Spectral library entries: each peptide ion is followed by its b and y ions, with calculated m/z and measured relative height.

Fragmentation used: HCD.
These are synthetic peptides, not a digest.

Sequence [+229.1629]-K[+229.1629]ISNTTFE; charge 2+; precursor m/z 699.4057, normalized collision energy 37
[148.060,7] [y(1)+]
[295.129,26] [y(2)+]
[396.177,2] [y(3)+]
[451.297,39] [b(4)++]
[501.821,80] [b(5)++]
[552.345,100] [b(6)++]
[587.428,18] [b(1)+]
[625.879,23] [b(7)++]
[700.512,5] [b(2)+]
[787.544,5] [b(3)+]
[901.587,11] [b(4)+]
[1002.635,8] [b(5)+]
[1103.682,6] [b(6)+]

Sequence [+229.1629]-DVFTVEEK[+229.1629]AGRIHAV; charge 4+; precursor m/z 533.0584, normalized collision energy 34
[118.086,8] [y(1)+]
[189.123,9] [y(2)+]
[326.182,2] [y(3)+]
[345.197,13] [b(1)+]
[444.266,56] [b(2)+]
[446.928,4] [y(10)+++]
[479.951,5] [y(11)+++]
[540.846,19] [y(8)++]
[564.322,13] [b(11)+++]
[591.334,41] [b(3)+]
[602.017,5] [b(12)+++]
[605.367,39] [y(9)++]
[647.703,29] [b(13)+++]
[652.389,7] [y(6)+]
[669.888,100] [y(10)++]
[671.383,8] [b(14)+++]
[692.382,42] [b(4)+]
[719.422,52] [y(11)++]
[723.426,6] [y(7)+]
[767.930,3] [b(10)++]
[769.946,19] [y(12)++]
[791.450,4] [b(5)+]

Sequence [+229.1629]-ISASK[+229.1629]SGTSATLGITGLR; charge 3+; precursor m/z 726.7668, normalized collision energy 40
[175.119,100] [y(1)+]
[288.203,6] [y(2)+]
[343.254,64] [b(1)+]
[345.224,13] [y(3)+]
[365.235,3] [y(7)++]
[430.286,33] [b(2)+]
[446.272,17] [y(4)+]
[501.323,20] [b(3)+]
[516.826,14] [b(6)++]
[545.337,12] [b(7)++]
[559.356,9] [y(5)+]
[588.355,16] [b(4)+]
[595.861,14] [b(8)++]
[616.378,32] [y(6)+]
[639.377,30] [b(9)++]
[674.895,42] [b(10)++]
[725.419,80] [b(11)++]
[729.462,20] [y(7)+]
[781.961,23] [b(12)++]
[795.972,8] [y(14)++]
[810.472,88] [b(13)++]
[830.509,25] [y(8)+]
[839.488,19] [y(15)++]
[867.014,11] [b(14)++]
[875.007,18] [y(16)++]
[901.547,21] [y(9)+]
[917.538,7] [b(15)++]
[918.523,72] [y(17)++]
[946.049,4] [b(16)++]
[988.579,36] [y(10)+]
[1002.591,23] [b(17)++]
[1089.626,15] [y(11)+]
[1146.648,34] [y(12)+]
[1233.680,44] [y(13)+]
[1590.938,3] [y(14)+]
[1677.970,7] [y(15)+]

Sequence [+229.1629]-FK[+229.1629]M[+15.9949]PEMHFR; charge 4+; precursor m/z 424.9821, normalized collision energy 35
[175.119,17] [y(1)+]
[230.127,22] [y(3)++]
[295.647,11] [y(4)++]
[322.187,36] [y(2)+]
[367.752,100] [b(2)++]
[377.239,5] [b(1)+]
[408.695,2] [y(6)++]
[441.270,33] [b(3)++]
[459.246,44] [y(3)+]
[554.317,8] [b(5)++]
[590.287,22] [y(4)+]
[619.838,3] [b(6)++]
[719.329,4] [y(5)+]
[816.382,6] [y(6)+]

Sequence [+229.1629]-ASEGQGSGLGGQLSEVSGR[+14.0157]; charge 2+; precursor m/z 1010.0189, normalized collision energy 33
[189.135,33] [y(1)+]
[246.156,13] [y(2)+]
[301.207,86] [b(1)+]
[333.188,41] [y(3)+]
[388.239,50] [b(2)+]
[432.257,60] [y(4)+]
[517.282,100] [b(3)+]
[561.299,18] [y(5)+]
[574.303,41] [b(4)+]
[648.331,38] [y(6)+]
[702.362,77] [b(5)+]
[759.383,32] [b(6)+]
[761.415,20] [y(7)+]
[846.415,44] [b(7)+]
[859.919,6] [y(18)++]
[889.474,13] [y(8)+]
[903.437,46] [b(8)+]
[946.495,49] [y(9)+]
[1003.517,83] [y(10)+]
[1016.521,72] [b(9)+]
[1073.542,27] [b(10)+]
[1116.601,16] [y(11)+]
[1130.564,20] [b(11)+]
[1173.622,38] [y(12)+]
[1258.623,44] [b(12)+]
[1260.654,27] [y(13)+]
[1317.676,58] [y(14)+]
[1371.707,26] [b(13)+]
[1445.734,8] [y(15)+]
[1458.739,11] [b(14)+]
[1502.756,55] [y(16)+]
[1587.781,23] [b(15)+]
[1631.798,15] [y(17)+]
[1686.850,12] [b(16)+]
[1718.830,30] [y(18)+]

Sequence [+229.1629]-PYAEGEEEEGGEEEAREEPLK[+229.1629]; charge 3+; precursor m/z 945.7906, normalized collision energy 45
[376.276,100] [y(1)+]
[489.360,19] [y(2)+]
[490.286,82] [b(2)+]
[536.322,18] [y(7)++]
[561.323,51] [b(3)+]
[586.413,85] [y(3)+]
[690.366,60] [b(4)+]
[715.455,12] [y(4)+]
[747.387,33] [b(5)+]
[844.498,11] [y(5)+]
[876.430,45] [b(6)+]
[1005.473,32] [b(7)+]
[1071.636,9] [y(7)+]
[1134.515,26] [b(8)+]
[1572.807,9] [y(12)+]

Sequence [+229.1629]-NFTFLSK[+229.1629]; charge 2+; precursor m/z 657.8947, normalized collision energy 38
[344.213,100] [b(1)+]
[376.276,47] [y(1)+]
[463.308,94] [y(2)+]
[491.282,52] [b(2)+]
[576.392,50] [y(3)+]
[592.329,60] [b(3)+]
[723.460,42] [y(4)+]
[739.398,53] [b(4)+]
[824.508,43] [y(5)+]
[852.482,31] [b(5)+]
[939.514,12] [b(6)+]
[971.576,22] [y(6)+]

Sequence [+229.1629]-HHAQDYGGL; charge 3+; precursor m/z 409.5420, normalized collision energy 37
[132.102,43] [y(1)+]
[189.123,17] [y(2)+]
[252.648,66] [b(2)++]
[288.166,38] [b(3)++]
[352.195,34] [b(4)++]
[367.229,85] [b(1)+]
[409.208,7] [y(4)+]
[409.709,100] [b(5)++]
[491.241,3] [b(6)++]
[504.288,42] [b(2)+]
[519.751,9] [b(7)++]
[548.262,2] [b(8)++]
[575.325,31] [b(3)+]
[703.384,4] [b(4)+]
[818.411,5] [b(5)+]

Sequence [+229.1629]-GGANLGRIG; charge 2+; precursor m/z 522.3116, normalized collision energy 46
[189.123,8] [y(2)+]
[287.192,4] [b(1)+]
[344.213,12] [b(2)+]
[345.224,4] [y(3)+]
[402.246,7] [y(4)+]
[415.250,29] [b(3)+]
[428.254,10] [b(7)++]
[515.330,6] [y(5)+]
[529.293,100] [b(4)+]
[629.373,4] [y(6)+]
[642.377,15] [b(5)+]
[699.399,22] [b(6)+]
[700.410,9] [y(7)+]
[757.432,5] [y(8)+]

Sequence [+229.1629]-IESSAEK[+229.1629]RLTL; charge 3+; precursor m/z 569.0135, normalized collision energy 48
[132.102,20] [y(1)+]
[233.150,33] [y(2)+]
[343.254,100] [b(1)+]
[430.300,19] [y(5)++]
[472.297,76] [b(2)+]
[502.335,9] [y(4)+]
[530.340,4] [y(7)++]
[559.329,46] [b(3)+]
[573.856,3] [y(8)++]
[602.353,23] [b(7)++]
[617.372,7] [y(9)++]
[646.361,53] [b(4)+]
[681.893,6] [y(10)++]
[717.398,32] [b(5)+]
[846.441,23] [b(6)+]
[859.593,2] [y(5)+]
[1233.736,5] [y(9)+]
[1362.779,3] [y(10)+]

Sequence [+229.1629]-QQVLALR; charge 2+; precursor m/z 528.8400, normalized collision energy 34
[175.119,100] [y(1)+]
[358.229,22] [b(1)+]
[486.287,22] [b(2)+]
[585.356,33] [b(3)+]
[698.440,33] [b(4)+]
[699.451,22] [y(6)+]
[769.477,56] [b(5)+]
[882.561,22] [b(6)+]

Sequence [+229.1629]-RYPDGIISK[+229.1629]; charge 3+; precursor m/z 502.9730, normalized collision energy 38
[193.639,9] [b(1)++]
[275.171,4] [b(2)++]
[288.700,1] [y(3)++]
[323.697,2] [b(3)++]
[376.276,20] [y(1)+]
[381.211,100] [b(4)++]
[386.271,5] [b(1)+]
[409.722,24] [b(5)++]
[463.308,71] [y(2)+]
[466.264,12] [b(6)++]
[522.806,7] [b(7)++]
[566.322,2] [b(8)++]
[576.392,29] [y(3)+]
[746.497,18] [y(5)+]
[761.414,4] [b(4)+]
[818.436,4] [b(5)+]
[861.524,1] [y(6)+]
[931.520,4] [b(6)+]
[958.577,2] [y(7)+]
[1044.604,1] [b(7)+]